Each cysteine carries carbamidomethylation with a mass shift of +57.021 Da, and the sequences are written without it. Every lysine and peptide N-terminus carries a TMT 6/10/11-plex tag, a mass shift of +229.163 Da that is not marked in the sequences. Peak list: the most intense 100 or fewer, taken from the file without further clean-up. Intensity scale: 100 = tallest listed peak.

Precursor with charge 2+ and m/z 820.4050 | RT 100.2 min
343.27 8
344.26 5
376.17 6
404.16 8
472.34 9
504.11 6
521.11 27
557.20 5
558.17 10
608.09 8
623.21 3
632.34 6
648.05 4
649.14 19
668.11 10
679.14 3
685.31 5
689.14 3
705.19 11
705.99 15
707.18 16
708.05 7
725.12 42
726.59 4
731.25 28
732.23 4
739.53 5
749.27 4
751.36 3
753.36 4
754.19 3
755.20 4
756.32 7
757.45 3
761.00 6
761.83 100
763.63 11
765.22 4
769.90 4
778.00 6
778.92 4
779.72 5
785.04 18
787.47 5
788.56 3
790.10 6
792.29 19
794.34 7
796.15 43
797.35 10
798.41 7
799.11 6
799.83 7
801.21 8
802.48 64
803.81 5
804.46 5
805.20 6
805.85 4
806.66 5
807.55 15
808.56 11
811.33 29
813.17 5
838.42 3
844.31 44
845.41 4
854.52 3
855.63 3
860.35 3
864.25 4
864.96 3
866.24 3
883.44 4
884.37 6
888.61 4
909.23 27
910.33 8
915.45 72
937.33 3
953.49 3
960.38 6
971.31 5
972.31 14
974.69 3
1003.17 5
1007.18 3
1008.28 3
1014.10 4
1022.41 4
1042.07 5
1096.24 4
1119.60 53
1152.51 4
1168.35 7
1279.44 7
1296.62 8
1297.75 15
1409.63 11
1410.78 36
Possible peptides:
#1 EICVLAGFCNEV (prob. 95%)
PTMs: only the fixed ones
Error: +0.4 ppm
Explained intensity: 41%
Backbone bonds with an ion: 8 of 11
Cleavage: one end was not made by the enzyme
Residues whose order the peaks leave open: E1-I2, N10-V12
Ions assigned:
472.34,b2
504.11,y4-NH3
521.11,y4
668.11,y5
707.18,y6-H2O
725.12,y6
731.25,b4
732.23,b4 13C
796.15,y7
797.35,y7 13C
811.33,parent-H2O++
844.31,b5
845.41,b5 13C
909.23,y8
910.33,y8 13C
915.45,b6
972.31,b7
1008.28,y9
1119.60,b8
1168.35,y10
1279.44,b9

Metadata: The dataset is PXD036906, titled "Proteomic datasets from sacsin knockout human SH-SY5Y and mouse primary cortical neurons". The sample derives from Mus musculus. The peptides come from proteins digested with trypsin. MS/MS fragmentation: CID. Fragment masses are of low resolution, good to about 0.5 m/z.